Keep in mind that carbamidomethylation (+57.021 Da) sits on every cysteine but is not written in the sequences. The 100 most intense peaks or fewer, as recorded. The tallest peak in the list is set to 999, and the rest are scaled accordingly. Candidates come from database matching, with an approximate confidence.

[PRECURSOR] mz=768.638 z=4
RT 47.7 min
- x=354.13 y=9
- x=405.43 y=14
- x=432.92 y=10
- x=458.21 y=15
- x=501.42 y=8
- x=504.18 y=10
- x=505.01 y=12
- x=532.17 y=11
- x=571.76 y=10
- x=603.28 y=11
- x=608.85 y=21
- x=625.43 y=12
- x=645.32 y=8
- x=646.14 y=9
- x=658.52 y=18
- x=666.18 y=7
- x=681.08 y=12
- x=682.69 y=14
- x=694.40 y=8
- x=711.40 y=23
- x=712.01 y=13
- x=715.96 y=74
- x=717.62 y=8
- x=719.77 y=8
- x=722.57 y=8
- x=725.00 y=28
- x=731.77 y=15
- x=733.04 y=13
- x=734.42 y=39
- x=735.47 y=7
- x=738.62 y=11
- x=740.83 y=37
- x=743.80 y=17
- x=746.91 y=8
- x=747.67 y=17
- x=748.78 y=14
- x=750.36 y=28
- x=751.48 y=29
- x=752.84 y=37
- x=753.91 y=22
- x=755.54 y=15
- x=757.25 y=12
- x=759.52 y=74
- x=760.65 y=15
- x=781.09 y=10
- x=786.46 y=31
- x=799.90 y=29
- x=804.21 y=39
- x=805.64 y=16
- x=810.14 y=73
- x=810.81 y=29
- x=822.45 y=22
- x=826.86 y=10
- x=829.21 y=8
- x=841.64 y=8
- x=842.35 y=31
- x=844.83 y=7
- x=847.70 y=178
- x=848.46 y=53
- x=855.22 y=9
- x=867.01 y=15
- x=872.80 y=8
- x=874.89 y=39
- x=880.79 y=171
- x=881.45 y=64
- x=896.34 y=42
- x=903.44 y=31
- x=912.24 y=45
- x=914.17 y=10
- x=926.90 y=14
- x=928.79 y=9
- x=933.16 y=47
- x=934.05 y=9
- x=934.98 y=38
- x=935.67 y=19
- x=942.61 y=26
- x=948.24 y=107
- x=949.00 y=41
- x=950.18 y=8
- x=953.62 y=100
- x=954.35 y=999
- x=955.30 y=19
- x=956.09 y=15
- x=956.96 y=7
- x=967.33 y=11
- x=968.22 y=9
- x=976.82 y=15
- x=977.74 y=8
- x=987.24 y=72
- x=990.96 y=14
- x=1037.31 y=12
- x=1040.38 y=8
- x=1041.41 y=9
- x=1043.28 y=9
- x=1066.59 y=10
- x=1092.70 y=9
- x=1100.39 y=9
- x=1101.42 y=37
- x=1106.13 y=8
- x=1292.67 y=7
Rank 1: IVGYVLAKM[+15.9949]EEESNECHGHITSLAVLR (99%)
Calculated mass: 3070.5216 Da; Explained intensity: 17%; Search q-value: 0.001
Annotation:
759.52	y7
760.65	y7 isotope
847.70	y15^2 or y22^3
880.79	y23^3
912.24	y16^2
948.24	y25-18^3 or y25-17^3

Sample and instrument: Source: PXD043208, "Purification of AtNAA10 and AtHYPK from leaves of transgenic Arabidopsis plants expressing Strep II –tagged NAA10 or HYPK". Organism of origin: Arabidopsis thaliana. Sample details: material: leaf; time: 6 weeks after germination; medium: soil, short-day; extract: Strep-Tactin XT affinity pull-down eluate. Peptides were generated by digestion with trypsin. Spectra were acquired by CID fragmentation; the instrument was Q Exactive HF. MS2 resolution: low (0.5 m/z tolerance).